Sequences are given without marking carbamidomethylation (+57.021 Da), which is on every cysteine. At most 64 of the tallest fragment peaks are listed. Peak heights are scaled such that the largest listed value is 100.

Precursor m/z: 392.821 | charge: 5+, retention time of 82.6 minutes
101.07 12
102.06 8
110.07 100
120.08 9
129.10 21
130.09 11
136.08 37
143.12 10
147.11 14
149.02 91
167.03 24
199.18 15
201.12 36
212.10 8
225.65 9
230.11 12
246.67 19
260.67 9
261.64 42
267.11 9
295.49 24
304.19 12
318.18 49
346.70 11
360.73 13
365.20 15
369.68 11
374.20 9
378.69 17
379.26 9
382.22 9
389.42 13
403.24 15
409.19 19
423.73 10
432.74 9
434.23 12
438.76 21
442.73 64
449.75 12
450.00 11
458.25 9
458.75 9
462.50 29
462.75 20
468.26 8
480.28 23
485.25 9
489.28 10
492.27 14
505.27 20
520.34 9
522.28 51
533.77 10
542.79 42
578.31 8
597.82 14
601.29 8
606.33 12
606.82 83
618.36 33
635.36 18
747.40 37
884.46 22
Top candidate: ILRHDIGATVHELSRDK (99%)
Modifications: none; Formula: C84H142N28O26; Monoisotopic mass: 1959.0650 Da; Share of listed intensity explained: 63%; Bond coverage: 11 of 16; Protein match: Phenylalanine-4-hydroxylase (PAH, P00439); Organism: Homo sapiens; Precursor neutral mass: 1959.069 Da
Peak labels:
101.07 12 ?
102.06 8 imm E
110.07 100 imm H
120.08 9 ?
129.10 21 y1-H2O
130.09 11 y1-NH3
136.08 37 ?
143.12 10 ?
147.11 14 y1
149.02 91 ?
167.03 24 ?
199.18 15 a2
201.12 36 internal TV
212.10 8 internal GAT-H2O
225.65 9 ?
230.11 12 internal GAT
246.67 19 ?
260.67 9 b4++
261.64 42 ?
267.11 9 internal HE
295.49 24 y7+++
304.19 12 ?
318.18 49 b5++
346.70 11 ?
360.73 13 ?
365.20 15 y6-H2O++
369.68 11 ?
374.20 9 y6++
378.69 17 ?
379.26 9 ?
382.22 9 ?
389.42 13 parent-NH3^5
403.24 15 b7++
409.19 19 internal RHD
423.73 10 ?
432.74 9 ?
434.23 12 ?
438.76 21 b8++
442.73 64 y7++
449.75 12 ?
450.00 11 ?
458.25 9 ?
458.75 9 ?
462.50 29 ?
462.75 20 ?
468.26 8 ?
480.28 23 b9-H2O++
485.25 9 ?
489.28 10 b9++
492.27 14 y8++
505.27 20 y4
520.34 9 b4
522.28 51 internal LRHD
533.77 10 ?
542.79 42 y9++
578.31 8 y10++
597.82 14 y11-H2O++
601.29 8 ?
606.33 12 ?
606.82 83 y11++
618.36 33 y5
635.36 18 b5
747.40 37 y6
884.46 22 y7

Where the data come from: The biological source of the sample is Homo sapiens. Sample conditions: method: Q Exactive, LC-MS/MS. Digested with trypsin. Fragmentation was done with HCD.